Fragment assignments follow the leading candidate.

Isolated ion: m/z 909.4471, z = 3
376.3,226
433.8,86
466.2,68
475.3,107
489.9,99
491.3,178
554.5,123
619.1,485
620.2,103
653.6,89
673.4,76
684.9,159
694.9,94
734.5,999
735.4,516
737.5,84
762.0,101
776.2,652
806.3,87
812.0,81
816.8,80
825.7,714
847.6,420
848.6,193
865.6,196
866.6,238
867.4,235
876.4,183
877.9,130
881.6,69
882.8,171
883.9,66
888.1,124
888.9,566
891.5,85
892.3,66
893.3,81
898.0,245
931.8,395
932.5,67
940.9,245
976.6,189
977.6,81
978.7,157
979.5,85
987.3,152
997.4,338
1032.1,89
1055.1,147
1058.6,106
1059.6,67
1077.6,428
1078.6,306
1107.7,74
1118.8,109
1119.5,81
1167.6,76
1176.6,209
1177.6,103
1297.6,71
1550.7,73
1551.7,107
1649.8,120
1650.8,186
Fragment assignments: [(376.3, "y1"), (491.3, "y2"), (734.5, "y4"), (847.6, "y5"), (976.6, "y6"), (1077.6, "y7"), (931.8, "y13(2+)"), (466.2, "b2"), (737.5, "b5"), (865.6, "b7"), (978.7, "b8"), (489.9, "b8(2+)"), (1107.7, "b9"), (554.5, "b9(2+)"), (619.1, "b10(2+)"), (1550.7, "b12"), (776.2, "b12(2+)"), (1649.8, "b13"), (825.7, "b13(2+)"), (876.4, "b14(2+)"), (940.9, "b15(2+)"), (997.4, "b16(2+)"), (1118.8, "b18(2+)"), (735.4, "y4 M+1"), (848.6, "y5 M+1"), (977.6, "y6 M+1"), (979.5, "b8 M+1"), (1078.6, "y7 M+1")]
Ranked matches:
1. [TMT6plex]-VHSPSGALEEC[Trioxidation]YVTEIDQDK[TMT6plex] (prob. 0.85)
2. none of these (prob. 0.15)
Chemical formula: C110[13C]8H186N26[15N]2O43S | Mass error: +1.3 ppm | Explained intensity: 63% | Taxon: Homo sapiens | Order not fixed by the main ion series: V1-H2, S3-S5, G6-A7, C11-Y12, D17-Q18

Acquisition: Sample: Homo sapiens. Sample details: run type: fraction series; strain: Jurkat; material: cells; health: T-cell acute lymphoblastic leukemia cell line; time: 4 hours; tmt channels: vehicle (DMSO) x3, ALV1 1 µM, ALV2 1 µM; fraction: 8. Proteins were subjected to digestion with trypsin. The peptide ions were fragmented by CID; the mass spectrometer was Orbitrap Fusion Lumos. Fragment m/z values are accurate only to about 0.5.